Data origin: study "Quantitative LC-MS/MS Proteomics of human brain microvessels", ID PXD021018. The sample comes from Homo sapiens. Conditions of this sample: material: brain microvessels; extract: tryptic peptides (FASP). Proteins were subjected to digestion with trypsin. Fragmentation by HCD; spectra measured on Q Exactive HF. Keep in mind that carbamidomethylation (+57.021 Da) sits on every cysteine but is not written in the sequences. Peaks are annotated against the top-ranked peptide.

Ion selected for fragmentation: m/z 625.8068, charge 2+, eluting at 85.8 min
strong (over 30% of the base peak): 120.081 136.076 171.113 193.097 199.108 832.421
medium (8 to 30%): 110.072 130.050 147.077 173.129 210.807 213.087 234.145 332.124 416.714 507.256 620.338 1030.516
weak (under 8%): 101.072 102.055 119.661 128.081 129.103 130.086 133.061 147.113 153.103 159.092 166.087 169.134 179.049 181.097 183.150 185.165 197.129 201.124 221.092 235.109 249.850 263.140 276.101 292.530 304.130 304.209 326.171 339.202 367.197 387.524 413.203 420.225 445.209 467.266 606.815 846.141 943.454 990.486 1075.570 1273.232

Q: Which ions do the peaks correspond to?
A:
| m/z | ion |
|---|---|
| 147.113 | y(1) +K |
| 234.145 | y(2) +S |
| 420.225 | y(3) +W |
| 507.256 | y(4) +S |
| 620.338 | y(5) +I |
| 832.421 | y(7) +PD |
| 416.714 | y(7)^2+ |
| 1030.516 | y(9) +PT |
| 221.092 | b(2) +GY |
| 129.103 | y(1)-H2O |
| 130.086 | y(1)-NH3 |
| 193.097 | a(2) |
| 171.113 | int. PT-CO |
| 173.129 | int. IS-CO |
| 181.097 | int. PT-H2O |
| 199.108 | int. PT |
| 201.124 | int. IS |
| 213.087 | int. PD |
| 326.171 | int. PDI |
| 413.203 | int. PDIS |
| 136.076 | imm(Y) |
| 159.092 | imm(W) |

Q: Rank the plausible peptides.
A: GYPTPDISWSK, near certain

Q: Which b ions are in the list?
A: b2.